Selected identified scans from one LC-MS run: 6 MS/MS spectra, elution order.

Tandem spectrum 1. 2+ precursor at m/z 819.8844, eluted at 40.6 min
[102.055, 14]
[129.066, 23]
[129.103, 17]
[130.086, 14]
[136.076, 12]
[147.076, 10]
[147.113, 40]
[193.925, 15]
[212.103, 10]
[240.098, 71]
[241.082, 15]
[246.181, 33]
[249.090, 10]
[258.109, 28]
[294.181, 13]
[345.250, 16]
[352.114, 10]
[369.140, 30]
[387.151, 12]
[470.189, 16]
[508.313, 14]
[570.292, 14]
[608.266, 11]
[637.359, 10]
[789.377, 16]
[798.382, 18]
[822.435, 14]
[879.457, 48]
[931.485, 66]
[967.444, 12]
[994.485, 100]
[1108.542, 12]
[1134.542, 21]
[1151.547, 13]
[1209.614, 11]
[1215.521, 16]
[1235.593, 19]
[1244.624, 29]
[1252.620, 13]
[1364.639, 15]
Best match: EQETR(cit)DGGQEYVVK
Confidence in the match: very high, 99%
Protein match: Periplakin (PPL, O60437)
Location: 982-995
Neutral mass: 1637.754 Da
Stretches of unproven order: E1-Q2, T4-R5, G8-Q9
Assignments: 994.485 y9 | 240.098 b2-H2O | 879.457 y8 | 147.113 y1 | 246.181 y2 | 369.140 b3-H2O | 258.109 b2 | 1134.542 y10-NH3 | 1235.593 y11-NH3 | 129.103 y1-H2O | 470.189 b4-H2O | 345.250 y3 | 241.082 b2-NH3 | 1364.639 y12-NH3 | 822.435 y7 | 508.313 y4 | 102.055 a1 | 130.086 y1-NH3 | 1252.620 y11 | 136.076 imm(Y) | 387.151 b3 | 637.359 y5

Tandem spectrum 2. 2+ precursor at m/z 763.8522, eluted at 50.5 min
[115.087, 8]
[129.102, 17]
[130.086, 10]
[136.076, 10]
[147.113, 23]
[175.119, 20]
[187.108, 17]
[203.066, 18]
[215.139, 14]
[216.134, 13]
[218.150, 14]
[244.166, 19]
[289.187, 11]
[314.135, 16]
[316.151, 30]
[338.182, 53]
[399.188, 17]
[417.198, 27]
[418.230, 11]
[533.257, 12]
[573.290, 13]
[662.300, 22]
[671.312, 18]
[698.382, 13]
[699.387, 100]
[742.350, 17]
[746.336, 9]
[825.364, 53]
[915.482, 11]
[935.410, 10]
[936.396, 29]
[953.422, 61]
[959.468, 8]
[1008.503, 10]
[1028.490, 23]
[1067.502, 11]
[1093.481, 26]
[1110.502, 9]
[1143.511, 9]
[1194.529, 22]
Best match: SDLTR(cit)QYEDEAAK
Confidence in the match: very high, 99%
Protein match: Periplakin (PPL, O60437)
Location: 1131-1143
Neutral mass: 1525.690 Da
Stretches of unproven order: S1-D2
Assignments: 953.422 y8 | 825.364 y7 | 316.151 b3 | 936.396 y8-NH3 | 417.198 b4 | 1093.481 y9-NH3 | 147.113 y1 | 1194.529 y10-NH3 | 662.300 y6 | 203.066 b2 | 129.102 y1-H2O | 399.188 b4-H2O | 218.150 y2 | 215.139 int. LT | 533.257 y5 | 418.230 y4 | 289.187 y3 | 130.086 y1-NH3 | 935.410 y8-H2O | 136.076 imm(Y) | 1110.502 y9

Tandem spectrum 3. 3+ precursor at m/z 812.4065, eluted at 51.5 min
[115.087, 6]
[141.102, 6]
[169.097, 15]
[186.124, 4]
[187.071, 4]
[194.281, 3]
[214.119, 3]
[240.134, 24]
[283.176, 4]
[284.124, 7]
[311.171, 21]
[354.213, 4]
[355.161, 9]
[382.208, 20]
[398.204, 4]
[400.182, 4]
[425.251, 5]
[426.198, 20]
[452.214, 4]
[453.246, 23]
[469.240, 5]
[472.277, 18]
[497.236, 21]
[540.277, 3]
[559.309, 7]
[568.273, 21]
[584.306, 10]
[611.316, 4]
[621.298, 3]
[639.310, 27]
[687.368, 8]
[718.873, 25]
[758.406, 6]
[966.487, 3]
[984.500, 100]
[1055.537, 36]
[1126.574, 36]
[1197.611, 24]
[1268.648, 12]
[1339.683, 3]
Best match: AASPSAAEKGEPAAAAAPEAGASPVEK
Confidence in the match: high, 90%
Protein match: Myristoylated alanine-rich C-kinase substrate (MARCKS, P29966)
Location: 79-105
Neutral mass: 2434.198 Da
Stretches of unproven order: A1-E11, P18-E19, G21-A22, P24-K27
Assignments: 984.500 y10 | 1055.537 y11 | 1126.574 y12 | 718.873 y16++ | 1197.611 y13 | 240.134 int. PAA | 453.246 int. PAAAAA | 311.171 int. PAAA | 382.208 int. PAAAA | 426.198 int. PEAGA | 472.277 y4 | 169.097 int. PA | 1268.648 y14 | 584.306 int. PSAAEK | 355.161 int. GEPA | 687.368 y7 | 559.309 y5 | 284.124 int. GEP | 758.406 y8 | 141.102 int. PA-CO | 115.087 a2 | 186.124 int. KG | 398.204 b9-H2O++ | 187.071 int. GE | 1339.683 y15 | 966.487 y10-H2O | 214.119 int. AAA

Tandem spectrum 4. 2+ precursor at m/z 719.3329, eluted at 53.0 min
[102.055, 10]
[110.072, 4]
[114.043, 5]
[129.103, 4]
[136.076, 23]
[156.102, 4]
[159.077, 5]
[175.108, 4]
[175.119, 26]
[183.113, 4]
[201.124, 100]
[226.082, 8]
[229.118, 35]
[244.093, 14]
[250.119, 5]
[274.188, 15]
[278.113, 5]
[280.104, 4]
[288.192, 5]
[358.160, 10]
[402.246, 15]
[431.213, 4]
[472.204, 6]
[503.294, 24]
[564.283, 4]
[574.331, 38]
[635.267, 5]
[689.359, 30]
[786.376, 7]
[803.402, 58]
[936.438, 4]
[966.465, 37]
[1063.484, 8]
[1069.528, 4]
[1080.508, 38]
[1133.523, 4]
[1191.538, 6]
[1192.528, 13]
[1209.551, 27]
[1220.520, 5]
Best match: DIENYNDATQVR
Confidence in the match: very high, 99%
Neutral mass: 1436.651 Da
Stretches of unproven order: D1-I2
Assignments: 201.124 a2 | 803.402 y7 | 1080.508 y9 | 574.331 y5 | 966.465 y8 | 229.118 b2 | 689.359 y6 | 1209.551 y10 | 175.119 y1 | 503.294 y4 | 136.076 imm(Y) | 402.246 y3 | 274.188 y2 | 244.093 int. EN | 1192.528 y10-NH3 | 358.160 b3 | 102.055 imm(E) | 1063.484 y9-NH3 | 226.082 int. EN-H2O | 786.376 y7-NH3 | 472.204 b4 | 1191.538 y10-H2O | 635.267 b5 | 278.113 int. NY | 250.119 int. NY-CO

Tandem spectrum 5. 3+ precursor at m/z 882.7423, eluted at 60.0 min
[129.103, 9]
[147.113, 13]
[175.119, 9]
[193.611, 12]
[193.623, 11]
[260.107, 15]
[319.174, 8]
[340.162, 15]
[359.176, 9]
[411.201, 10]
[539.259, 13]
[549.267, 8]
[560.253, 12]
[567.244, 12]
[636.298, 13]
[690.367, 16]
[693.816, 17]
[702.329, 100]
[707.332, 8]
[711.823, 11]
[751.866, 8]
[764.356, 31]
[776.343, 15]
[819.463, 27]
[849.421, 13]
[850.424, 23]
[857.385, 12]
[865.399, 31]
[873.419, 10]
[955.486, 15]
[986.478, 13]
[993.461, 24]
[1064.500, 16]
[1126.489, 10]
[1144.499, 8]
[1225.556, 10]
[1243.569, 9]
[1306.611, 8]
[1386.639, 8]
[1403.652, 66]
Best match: MQVSNPEAGETVPGGQAQTGASTESGR
Confidence in the match: very high, 99%
Protein match: Cornulin (CRNN, Q9UBG3)
Location: 388-414
Neutral mass: 2645.205 Da
Stretches of unproven order: M1-Q2, S4-N5, P6-A8, G9-T11, G14-Q16, T23-E24, S25-G26
Assignments: 702.329 y15++ | 1403.652 y15 | 865.399 y9 | 764.356 y8 | 993.461 y10 | 693.816 y15-NH3++ | 1064.500 y11 | 260.107 b2 | 340.162 int. PGGQ | 539.259 int. PGGQAQ | 636.298 y6 | 560.253 b5 | 857.385 b8 | 411.201 int. PGGQA | 1225.556 b12-H2O | 1126.489 b11-H2O | 359.176 b3 | 1243.569 b12 | 175.119 y1 | 1144.499 b11 | 319.174 y3 | 707.332 y7 | 1386.639 y15-NH3 | 549.267 y5 | 751.866 y16++ | 1306.611 y14

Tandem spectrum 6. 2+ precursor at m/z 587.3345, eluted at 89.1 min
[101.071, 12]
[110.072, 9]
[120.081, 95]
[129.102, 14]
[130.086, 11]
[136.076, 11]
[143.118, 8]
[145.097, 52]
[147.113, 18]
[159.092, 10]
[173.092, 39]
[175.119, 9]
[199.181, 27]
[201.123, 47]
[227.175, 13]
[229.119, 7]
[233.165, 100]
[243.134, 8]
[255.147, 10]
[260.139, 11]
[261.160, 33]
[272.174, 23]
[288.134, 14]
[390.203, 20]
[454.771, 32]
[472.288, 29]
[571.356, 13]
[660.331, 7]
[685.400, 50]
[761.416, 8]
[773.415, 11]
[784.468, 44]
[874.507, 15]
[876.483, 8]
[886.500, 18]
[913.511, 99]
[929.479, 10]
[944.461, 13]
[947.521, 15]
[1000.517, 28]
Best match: FIEVNVSLPR
Confidence in the match: very high, 99%
Protein match: Leukocyte elastase inhibitor (SERPINB1, P30740)
Location: 266-275
Neutral mass: 1172.654 Da
Stretches of unproven order: F1-I2, S7-L8
Assignments: 233.165 a2 | 913.511 y8 | 120.081 imm(F) | 685.400 y6 | 201.123 int. SL | 784.468 y7 | 261.160 b2 | 472.288 y4 | 272.174 y2 | 390.203 b3 | 571.356 y5 | 255.147 y2-NH3 | 175.119 y1 | 243.134 int. IE | 229.119 int. EV

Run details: Taxonomy: Homo sapiens. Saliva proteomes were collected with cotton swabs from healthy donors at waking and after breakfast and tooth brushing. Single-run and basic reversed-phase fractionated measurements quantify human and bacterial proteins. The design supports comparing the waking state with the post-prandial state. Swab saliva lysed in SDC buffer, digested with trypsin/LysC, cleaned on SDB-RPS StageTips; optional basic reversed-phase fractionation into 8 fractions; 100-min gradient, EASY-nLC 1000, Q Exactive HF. The sample: material: saliva; clinical group: healthy; fraction: 7. Fragmentation = HCD.